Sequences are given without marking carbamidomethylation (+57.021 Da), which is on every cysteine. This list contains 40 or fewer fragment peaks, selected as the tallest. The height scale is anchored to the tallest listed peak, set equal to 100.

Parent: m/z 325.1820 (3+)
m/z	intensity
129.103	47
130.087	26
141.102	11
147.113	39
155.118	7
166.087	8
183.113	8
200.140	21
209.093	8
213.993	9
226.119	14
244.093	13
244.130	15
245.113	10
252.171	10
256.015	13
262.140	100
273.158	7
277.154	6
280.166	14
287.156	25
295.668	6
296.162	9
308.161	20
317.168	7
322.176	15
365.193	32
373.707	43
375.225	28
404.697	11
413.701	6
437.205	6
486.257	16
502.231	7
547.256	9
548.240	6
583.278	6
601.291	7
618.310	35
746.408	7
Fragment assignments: 129.103 y1-H2O | 130.087 y1-NH3 | 147.113 y1 | 200.140 a2 | 244.093 int(DQ) | 244.130 y2-H2O | 245.113 y2-NH3 | 262.140 y2 | 365.193 y6-NH3++ | 373.707 y6++ | 375.225 y3 | 486.257 y4-NH3 | 618.310 y5 | 746.408 y6
Ranking:
1. NIKDQLDK (almost certain, 99%)
Mods: none
Formula: C41H72N12O15
Mass error: +0.2 ppm
Intensity explained: 63%
Order not fixed by the main ion series: N1-I2, D4-Q5

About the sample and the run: The sample material stems from Homo sapiens. The proteins had been digested by trypsin. Fragmentation mode: HCD.